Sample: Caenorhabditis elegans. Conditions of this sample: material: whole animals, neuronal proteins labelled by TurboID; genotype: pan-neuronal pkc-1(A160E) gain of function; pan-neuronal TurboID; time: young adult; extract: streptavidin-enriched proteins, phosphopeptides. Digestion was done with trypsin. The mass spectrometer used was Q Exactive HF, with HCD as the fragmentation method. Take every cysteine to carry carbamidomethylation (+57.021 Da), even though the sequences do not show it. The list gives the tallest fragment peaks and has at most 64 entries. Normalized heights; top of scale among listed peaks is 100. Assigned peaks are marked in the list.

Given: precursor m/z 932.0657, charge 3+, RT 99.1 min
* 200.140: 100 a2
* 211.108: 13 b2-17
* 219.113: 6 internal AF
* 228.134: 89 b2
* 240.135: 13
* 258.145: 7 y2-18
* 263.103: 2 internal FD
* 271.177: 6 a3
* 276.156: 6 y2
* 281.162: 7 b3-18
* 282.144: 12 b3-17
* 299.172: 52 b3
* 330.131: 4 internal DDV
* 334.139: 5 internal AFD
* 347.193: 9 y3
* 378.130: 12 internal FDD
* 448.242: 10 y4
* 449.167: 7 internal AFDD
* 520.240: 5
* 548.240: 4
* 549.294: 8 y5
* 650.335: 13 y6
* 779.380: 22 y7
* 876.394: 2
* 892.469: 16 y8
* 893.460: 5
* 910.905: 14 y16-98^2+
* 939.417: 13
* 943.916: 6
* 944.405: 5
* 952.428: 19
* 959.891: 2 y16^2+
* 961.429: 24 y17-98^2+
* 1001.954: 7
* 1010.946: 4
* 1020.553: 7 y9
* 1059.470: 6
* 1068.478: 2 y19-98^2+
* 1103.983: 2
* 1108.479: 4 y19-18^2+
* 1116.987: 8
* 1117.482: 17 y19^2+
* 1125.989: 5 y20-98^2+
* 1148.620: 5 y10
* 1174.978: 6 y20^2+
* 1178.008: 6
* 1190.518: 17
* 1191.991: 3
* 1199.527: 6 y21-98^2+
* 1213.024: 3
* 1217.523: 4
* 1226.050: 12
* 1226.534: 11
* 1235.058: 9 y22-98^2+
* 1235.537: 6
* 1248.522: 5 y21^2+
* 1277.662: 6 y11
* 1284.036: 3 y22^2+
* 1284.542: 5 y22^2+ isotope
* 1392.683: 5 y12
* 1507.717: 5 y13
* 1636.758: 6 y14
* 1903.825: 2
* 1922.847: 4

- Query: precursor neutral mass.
  2793.175 Da. Working: subtract the proton mass 1.00728 from the m/z, then multiply by 3.

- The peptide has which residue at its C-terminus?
  Lysine, K.

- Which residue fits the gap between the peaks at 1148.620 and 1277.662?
  gap=129.042; residue=glutamate (E); residue mass=129.043

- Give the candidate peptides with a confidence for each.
  NLAFDDVTS[+79.9663]DEDDEQKIETTTAEK (98%)

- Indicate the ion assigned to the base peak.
  The peak at m/z 200.140 belongs to a2, i.e. the first 2 residues (NL), charge 1+, minus CO.

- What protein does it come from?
  Snurportin-1 (CELE_F23F1.5, O17066), residues 66 to 89.